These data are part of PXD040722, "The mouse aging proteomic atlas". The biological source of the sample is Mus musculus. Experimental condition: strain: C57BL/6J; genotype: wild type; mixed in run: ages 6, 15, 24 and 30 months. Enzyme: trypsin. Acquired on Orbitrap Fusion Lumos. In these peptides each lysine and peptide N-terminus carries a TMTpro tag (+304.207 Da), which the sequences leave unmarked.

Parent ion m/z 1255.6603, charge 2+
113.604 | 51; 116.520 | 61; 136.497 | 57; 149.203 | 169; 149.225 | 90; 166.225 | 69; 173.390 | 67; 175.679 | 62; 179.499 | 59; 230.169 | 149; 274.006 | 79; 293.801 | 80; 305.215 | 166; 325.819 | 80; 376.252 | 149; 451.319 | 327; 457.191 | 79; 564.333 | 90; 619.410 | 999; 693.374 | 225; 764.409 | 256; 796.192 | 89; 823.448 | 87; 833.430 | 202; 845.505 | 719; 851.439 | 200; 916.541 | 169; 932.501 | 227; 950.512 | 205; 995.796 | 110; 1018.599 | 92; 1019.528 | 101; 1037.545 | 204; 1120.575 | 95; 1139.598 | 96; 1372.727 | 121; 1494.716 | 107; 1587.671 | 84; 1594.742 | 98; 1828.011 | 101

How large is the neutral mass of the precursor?
In daltons, 2509.306, from (m/z − 1.00728) × 2.

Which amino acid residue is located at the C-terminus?
The residue is lysine (K).

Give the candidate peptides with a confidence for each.
ATSEASVSTPEETAPEPAK
Estimated confidence: 0.99

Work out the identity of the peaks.
305.22: intact tag | 376.25: b1 | 451.32: y1 | 457.19: TPEE internal | 564.33: b3 | 619.41: y3 | 693.37: b4 | 764.41: b5 | 823.45: a6 | 833.43: b6-18 | 845.51: y5 | 851.44: b6 | 916.54: y6 | 932.50: b7-18 | 950.51: b7 | 1019.53: b8-18 | 1037.55: b8 | 1120.58: b9-18 | 1372.73: y10

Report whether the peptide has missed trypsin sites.
None.

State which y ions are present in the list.
y1, y3, y5, y6 and y10.

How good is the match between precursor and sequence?
The calculated m/z equals 1255.6595; accordingly, the error equals +0.6 ppm.